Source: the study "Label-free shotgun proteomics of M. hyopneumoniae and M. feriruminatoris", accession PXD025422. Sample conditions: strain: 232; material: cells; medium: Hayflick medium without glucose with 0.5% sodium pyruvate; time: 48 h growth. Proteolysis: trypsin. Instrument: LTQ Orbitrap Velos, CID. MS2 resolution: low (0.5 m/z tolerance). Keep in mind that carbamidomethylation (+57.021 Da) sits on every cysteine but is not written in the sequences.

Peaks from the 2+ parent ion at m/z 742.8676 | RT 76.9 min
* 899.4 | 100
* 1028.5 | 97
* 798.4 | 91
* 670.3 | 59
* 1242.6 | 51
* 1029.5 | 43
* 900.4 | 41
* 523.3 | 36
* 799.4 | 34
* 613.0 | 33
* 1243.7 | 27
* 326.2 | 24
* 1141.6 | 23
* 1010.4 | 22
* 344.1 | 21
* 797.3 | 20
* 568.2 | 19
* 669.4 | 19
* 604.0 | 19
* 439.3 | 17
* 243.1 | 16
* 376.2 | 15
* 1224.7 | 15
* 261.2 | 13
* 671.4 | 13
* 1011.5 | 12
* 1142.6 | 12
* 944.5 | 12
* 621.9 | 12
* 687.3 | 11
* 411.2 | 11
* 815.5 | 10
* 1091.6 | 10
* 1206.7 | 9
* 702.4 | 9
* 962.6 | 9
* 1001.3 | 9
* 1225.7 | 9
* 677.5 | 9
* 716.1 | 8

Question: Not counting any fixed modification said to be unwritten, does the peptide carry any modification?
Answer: No, none to report.

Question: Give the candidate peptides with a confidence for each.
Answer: {"LETIETGAFFDNK": "firm"}

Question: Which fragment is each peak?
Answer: 261.2 y2, 376.2 y3, 523.3 y4, 670.3 y5, 798.4 y7, 899.4 y8, 1028.5 y9, 1141.6 y10, 1242.6 y11, 621.9 y11(2+), 243.1 b2, 344.1 b3, 687.3 b6, 815.5 b8, 962.6 b9, 1224.7 b11, 1010.4 y9-H2O, 677.5 y12-H2O(2+), 326.2 b3-H2O, 439.3 b4-H2O, 669.4 b6-H2O, 944.5 b9-H2O, 1091.6 b10-H2O, 671.4 y5 13C, 799.4 y7 13C, 900.4 y8 13C, 1029.5 y9 13C, 1142.6 y10 13C, 1225.7 b11 13C, 1243.7 y11 13C

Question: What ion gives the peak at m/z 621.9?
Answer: The peak at m/z 621.9 is y11(2+): the last 11 residues (TIETGAFFDNK), charge 2+.

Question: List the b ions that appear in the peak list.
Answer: b2, b3, b6, b8, b9 and b11.